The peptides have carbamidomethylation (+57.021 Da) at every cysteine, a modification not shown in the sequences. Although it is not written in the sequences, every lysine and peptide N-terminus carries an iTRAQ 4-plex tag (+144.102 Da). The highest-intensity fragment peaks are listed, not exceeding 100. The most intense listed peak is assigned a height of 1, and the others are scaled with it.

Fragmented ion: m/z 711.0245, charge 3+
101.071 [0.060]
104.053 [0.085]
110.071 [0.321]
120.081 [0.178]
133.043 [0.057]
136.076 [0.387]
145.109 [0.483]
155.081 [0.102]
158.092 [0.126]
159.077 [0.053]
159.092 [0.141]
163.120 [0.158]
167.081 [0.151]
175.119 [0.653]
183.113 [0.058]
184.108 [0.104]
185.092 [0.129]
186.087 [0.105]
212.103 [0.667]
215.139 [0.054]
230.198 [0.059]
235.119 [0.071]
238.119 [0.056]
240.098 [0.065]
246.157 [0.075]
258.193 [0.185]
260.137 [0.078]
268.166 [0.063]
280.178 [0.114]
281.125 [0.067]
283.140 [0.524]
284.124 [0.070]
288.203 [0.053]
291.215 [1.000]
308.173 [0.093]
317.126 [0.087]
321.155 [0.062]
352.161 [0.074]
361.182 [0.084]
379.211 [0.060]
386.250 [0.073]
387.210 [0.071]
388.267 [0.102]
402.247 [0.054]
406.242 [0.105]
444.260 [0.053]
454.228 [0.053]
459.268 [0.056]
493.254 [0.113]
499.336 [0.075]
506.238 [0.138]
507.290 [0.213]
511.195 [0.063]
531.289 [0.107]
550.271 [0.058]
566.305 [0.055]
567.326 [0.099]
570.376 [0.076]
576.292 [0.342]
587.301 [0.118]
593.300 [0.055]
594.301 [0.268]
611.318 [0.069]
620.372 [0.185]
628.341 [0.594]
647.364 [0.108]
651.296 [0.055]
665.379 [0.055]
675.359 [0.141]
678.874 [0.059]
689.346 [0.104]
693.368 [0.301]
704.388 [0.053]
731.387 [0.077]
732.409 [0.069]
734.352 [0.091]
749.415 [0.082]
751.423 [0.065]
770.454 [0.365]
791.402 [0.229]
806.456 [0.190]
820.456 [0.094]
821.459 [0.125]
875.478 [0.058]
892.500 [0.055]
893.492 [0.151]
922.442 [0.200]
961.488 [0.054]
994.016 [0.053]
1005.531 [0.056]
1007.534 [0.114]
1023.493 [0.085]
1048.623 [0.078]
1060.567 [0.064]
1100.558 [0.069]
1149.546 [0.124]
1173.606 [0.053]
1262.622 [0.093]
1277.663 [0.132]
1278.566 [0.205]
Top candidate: YANTVLSGGTTMYPGIADR (prob. 0.50); or YANTVLSGGTTMYPGLADR (prob. 0.50)
The I/L forms fit the peaks equally well.
Observed mass: 2130.052 Da
What each peak is (first sequence): 104.05 = imm(M) | 136.08 = imm(Y) | 145.11 = whole tag | 158.09 = y1-NH3 | 175.12 = y1 | 268.17 = int. PGI | 280.18 = a1 | 308.17 = b1 | 361.18 = y3 | 379.21 = b2 | 454.23 = int. PGIAD | 493.25 = b3 | 531.29 = y5 | 566.31 = a4 | 576.29 = b4-H2O | 594.30 = b4 | 611.32 = y6-NH3 | 628.34 = y6 | 665.38 = a5 | 675.36 = b5-H2O | 693.37 = b5 | 791.40 = y7 | 806.46 = b6 | 875.48 = b7-H2O | 893.49 = b7 | 922.44 = y8 | 1007.53 = b9 | 1023.49 = y9

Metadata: Species sampled: Mus musculus. Sample conditions: material: sperm; itraq mix: Cmtm4 knockout and wild type. For digestion, trypsin was used. Instrument for these spectra: Q Exactive.